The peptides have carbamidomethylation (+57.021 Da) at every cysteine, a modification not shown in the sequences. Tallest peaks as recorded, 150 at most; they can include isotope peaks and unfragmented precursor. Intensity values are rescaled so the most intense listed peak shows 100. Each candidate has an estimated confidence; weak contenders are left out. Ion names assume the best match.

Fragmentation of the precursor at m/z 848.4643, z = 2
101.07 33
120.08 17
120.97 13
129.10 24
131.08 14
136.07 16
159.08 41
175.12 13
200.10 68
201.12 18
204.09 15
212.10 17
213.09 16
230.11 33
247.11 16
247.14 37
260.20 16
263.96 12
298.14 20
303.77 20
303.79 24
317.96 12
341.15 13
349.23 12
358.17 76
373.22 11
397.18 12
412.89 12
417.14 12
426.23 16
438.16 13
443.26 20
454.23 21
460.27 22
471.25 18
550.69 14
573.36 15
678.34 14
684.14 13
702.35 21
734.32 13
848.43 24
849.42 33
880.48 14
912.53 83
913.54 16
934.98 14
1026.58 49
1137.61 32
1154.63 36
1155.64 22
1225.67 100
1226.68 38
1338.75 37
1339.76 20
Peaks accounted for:
260.20,y2 +LK
460.27,y4 +AE
573.36,y5 +L
912.53,y8 +PEL
1026.58,y9 +N
1154.63,y10 +Q
1225.67,y11 +A
1338.75,y12 +I
159.08,b2 +SA
230.11,b3 +A
358.17,b4 +Q
471.25,b5 +I
129.10,y1-18
1137.61,y10-17
212.10,b3-18
341.15,b4-17
454.23,b5-17
131.08,a2
443.26,a5
200.10,int. AQ
101.07,imm Q
913.54,y8 M+1
1155.64,y10 M+1
1226.68,y11 M+1
1339.76,y12 M+1
Best hit: SAAQIAQNPELLAELK (confidence 99%)
Elemental formula: C74H126N20O25; Calculated mass: 1694.9203 Da; Explained intensity: 63%; Protein: Dystrobrevin beta-like (LOC116290881, A0A6P8HMI6); Residues: 471-486; Observed mass: 1694.914 Da; Residues the ladder does not order: S1-A2, P9-L11, A13-E14, L15-K16

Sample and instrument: Sample from Actinia fragacea. Sample details: extract: SDT buffer protein extract, trypsin digest. Enzymatic digestion was performed using trypsin. Data were collected with HCD fragmentation on Q Exactive HF.